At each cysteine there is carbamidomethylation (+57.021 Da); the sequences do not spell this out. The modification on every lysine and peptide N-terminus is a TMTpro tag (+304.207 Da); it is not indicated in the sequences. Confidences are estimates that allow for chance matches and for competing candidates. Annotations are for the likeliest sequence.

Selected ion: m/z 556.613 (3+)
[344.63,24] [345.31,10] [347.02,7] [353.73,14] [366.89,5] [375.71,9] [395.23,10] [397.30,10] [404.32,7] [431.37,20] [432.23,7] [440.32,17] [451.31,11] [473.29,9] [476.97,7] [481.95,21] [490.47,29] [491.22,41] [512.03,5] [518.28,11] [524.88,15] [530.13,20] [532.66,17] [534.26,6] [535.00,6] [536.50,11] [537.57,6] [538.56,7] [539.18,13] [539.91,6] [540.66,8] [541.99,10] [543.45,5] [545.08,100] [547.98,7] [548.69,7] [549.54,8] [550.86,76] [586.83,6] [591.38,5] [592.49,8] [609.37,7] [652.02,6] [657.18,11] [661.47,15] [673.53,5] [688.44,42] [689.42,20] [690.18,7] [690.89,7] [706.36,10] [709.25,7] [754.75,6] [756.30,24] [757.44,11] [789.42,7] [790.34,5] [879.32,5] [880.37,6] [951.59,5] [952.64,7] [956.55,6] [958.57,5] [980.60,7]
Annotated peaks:
  344.63 y6++
  347.02 y3
  395.23 y7++
  431.37 b6-H2O++
  440.32 b6++
  473.29 b2-H2O
  481.95 b7-H2O++
  491.22 b2 or b7++
  539.18 b8++ or y10++
  550.86 parent-H2O+++
  591.38 y5
  592.49 b3
  661.47 b10++
  688.44 y6
  689.42 y6 iso1
  789.42 y7
  879.32 b6
  980.60 b7
Suggested sequence: EGTGTETPMIGDR - 0.99
Modified residues: only the fixed ones
Elemental formula: C62[13C]7H115N17[15N]2O26S
Calculated mass: 1666.8157 Da
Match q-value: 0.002
Protein: Peptidyl-prolyl cis-trans isomerase FKBP4 (Fkbp4, P30416)
Protein's organism: Mus musculus
Measured neutral mass: 1666.817 Da
Residues whose order the peaks leave open: E1-T3, G4-E6, M9-I10, G11-R13

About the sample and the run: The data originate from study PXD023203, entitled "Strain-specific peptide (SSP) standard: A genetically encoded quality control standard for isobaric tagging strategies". The sample comes from Mus musculus. The sample: material: liver; mixed channels: liver from 8 mouse strains (129S1/SvImJ, A/J, C57BL/6J, CAST/EiJ, NOD/ShiLtJ, NZO/HlLtJ, PWK/PhJ, WSB/EiJ). Enzyme: trypsin. MS instrument: Orbitrap Eclipse | fragmentation: CID. MS2 resolution: low (0.5 m/z tolerance).